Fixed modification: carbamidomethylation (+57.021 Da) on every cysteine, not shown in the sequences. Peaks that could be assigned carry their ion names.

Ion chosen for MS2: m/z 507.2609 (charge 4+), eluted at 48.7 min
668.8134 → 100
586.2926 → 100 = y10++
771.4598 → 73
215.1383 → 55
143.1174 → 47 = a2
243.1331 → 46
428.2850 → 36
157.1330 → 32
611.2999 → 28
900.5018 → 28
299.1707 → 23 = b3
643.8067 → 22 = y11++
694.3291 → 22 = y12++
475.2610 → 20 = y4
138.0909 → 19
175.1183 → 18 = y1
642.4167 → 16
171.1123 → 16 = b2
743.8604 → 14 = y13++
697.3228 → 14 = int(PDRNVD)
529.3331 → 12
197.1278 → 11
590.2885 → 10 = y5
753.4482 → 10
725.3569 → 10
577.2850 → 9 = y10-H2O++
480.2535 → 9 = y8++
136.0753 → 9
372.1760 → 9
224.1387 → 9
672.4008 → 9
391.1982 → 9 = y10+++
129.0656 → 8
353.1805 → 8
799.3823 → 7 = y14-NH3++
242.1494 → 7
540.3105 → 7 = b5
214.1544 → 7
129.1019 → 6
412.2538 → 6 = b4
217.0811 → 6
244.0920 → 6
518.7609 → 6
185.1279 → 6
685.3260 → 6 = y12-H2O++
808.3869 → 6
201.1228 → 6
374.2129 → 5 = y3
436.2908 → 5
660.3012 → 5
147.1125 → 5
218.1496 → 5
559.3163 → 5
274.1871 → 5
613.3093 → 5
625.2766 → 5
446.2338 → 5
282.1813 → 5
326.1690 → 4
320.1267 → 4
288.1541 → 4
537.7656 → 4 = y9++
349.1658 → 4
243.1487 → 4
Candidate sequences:
  GIQLQVTDPDRNVDTAQR (0.99)
PTMs: none
Chemical formula: C83H140N28O31
Mass error: -4.7 ppm
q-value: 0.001
From protein: Uncharacterized protein (NVIE_016740, A0A060HS03)
Position in protein: 344-361
Species: Nitrososphaera viennensis
Neutral mass: 2025.014 Da
Cleavage: one end was not made by the enzyme

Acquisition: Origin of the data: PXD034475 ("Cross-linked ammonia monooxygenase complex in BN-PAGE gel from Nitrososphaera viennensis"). Sample: Nitrososphaera viennensis EN76. Experimental condition: strain: EN76; material: membrane protein complex (ammonia monooxygenase band); treatment: DSSO cross-linking; medium: freshwater medium with ammonium chloride and pyruvate, continuous culture; extract: DDM membrane extract, BN-PAGE band 7. Digestion protease: trypsin. Which instrument and fragmentation? Q Exactive HF and HCD.